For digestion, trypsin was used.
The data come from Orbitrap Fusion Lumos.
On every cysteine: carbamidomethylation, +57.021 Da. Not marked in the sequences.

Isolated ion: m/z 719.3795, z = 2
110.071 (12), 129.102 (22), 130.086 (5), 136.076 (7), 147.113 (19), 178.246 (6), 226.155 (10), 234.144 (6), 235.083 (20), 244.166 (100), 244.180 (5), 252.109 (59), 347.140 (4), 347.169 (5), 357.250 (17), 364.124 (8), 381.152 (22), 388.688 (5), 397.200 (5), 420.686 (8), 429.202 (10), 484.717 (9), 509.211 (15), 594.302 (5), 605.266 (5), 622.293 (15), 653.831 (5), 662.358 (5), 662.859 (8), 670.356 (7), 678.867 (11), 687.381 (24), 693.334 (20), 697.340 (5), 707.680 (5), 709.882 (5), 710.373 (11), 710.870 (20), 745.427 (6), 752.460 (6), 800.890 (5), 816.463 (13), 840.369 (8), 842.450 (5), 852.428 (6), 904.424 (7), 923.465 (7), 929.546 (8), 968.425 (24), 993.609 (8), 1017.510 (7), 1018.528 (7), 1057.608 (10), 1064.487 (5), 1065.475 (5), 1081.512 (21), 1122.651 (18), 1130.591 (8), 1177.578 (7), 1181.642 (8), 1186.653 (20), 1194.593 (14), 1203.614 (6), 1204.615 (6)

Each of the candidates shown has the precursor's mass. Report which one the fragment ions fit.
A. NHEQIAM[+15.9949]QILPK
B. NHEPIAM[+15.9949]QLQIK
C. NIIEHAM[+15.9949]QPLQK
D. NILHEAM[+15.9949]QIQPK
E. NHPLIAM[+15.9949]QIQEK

Choice A, NHEQIAM[+15.9949]QILPK.

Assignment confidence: 0.99
Fragment assignments: 110.071 -> imm H; 129.102 -> y1-H2O; 130.086 -> y1-NH3; 147.113 -> y1; 226.155 -> y2-H2O; 235.083 -> b2-NH3; 244.166 -> y2; 252.109 -> b2; 347.140 -> internal AM[+15.9949]Q; 347.169 -> b6^2; 357.250 -> y3; 364.124 -> b3-NH3; 381.152 -> b3; 420.686 -> b7^2; 484.717 -> b8^2; 509.211 -> b4; 594.302 -> a5; 605.266 -> b5-NH3; 622.293 -> b5; 662.358 -> y11^2; 662.859 -> y11^2 iso1; 687.381 -> precursor-CH4SO^2; 693.334 -> b6; 710.373 -> precursor-H2O^2; 710.870 -> precursor-NH3^2; 745.427 -> y6; 816.463 -> y7; 840.369 -> b7; 904.424 -> b8-CH4SO; 929.546 -> y8; 968.425 -> b8; 993.609 -> y9-CH4SO; 1017.510 -> b9-CH4SO; 1057.608 -> y9; 1064.487 -> b9-NH3; 1081.512 -> b9; 1122.651 -> y10-CH4SO; 1130.591 -> b10-CH4SO; 1186.653 -> y10; 1194.593 -> b10